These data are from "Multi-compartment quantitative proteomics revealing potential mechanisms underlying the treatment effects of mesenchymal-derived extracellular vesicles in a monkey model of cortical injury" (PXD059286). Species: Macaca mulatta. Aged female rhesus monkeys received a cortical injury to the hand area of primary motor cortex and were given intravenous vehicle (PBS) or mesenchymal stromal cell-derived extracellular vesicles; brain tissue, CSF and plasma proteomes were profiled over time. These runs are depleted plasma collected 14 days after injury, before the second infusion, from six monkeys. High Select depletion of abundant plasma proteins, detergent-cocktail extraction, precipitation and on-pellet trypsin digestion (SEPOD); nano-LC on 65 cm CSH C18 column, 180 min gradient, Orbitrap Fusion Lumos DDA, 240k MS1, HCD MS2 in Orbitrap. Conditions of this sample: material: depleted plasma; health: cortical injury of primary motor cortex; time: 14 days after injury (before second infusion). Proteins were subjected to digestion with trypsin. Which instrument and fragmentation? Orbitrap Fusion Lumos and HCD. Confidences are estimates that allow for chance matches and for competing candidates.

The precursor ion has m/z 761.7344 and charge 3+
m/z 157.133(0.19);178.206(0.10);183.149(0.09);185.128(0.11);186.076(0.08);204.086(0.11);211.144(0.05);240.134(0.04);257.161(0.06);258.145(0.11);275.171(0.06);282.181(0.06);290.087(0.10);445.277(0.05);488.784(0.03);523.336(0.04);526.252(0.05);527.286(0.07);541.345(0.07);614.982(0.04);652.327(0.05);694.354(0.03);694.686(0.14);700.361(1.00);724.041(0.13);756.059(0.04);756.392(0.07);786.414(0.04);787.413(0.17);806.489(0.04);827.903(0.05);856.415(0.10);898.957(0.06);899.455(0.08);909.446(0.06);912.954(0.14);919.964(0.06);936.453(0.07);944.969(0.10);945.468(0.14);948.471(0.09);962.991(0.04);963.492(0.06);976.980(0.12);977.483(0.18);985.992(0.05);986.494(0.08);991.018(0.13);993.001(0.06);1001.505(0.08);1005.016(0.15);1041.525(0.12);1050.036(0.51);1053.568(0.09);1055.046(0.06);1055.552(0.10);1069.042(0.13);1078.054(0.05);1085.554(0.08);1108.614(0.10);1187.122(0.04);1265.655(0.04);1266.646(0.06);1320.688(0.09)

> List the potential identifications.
{"LAPLAEDMRGNLRGNTEGLQK": "near certain"}

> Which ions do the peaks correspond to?
a2 = 157.133; b2 = 185.128; y2-H2O = 257.161; y2-NH3 = 258.145; y2 = 275.171; b3 = 282.181; y4 = 445.277; int PLAED = 526.252; y19 3+ = 700.361; y20 3+ = 724.041; parent-NH3 3+ = 756.059; parent-NH3 3+ isotope = 756.392; y14 2+ = 787.413; y16 2+ = 909.446; b17 2+ = 919.964; y17-NH3 2+ = 936.453; y17 2+ = 944.969; y17 2+ isotope = 945.468; b18 2+ = 948.471; y18-NH3 2+ = 993.001; y18 2+ = 1001.505; b19 2+ = 1005.016; y19-NH3 2+ = 1041.525; y19 2+ = 1050.036; b20 2+ = 1069.042; y20 2+ = 1085.554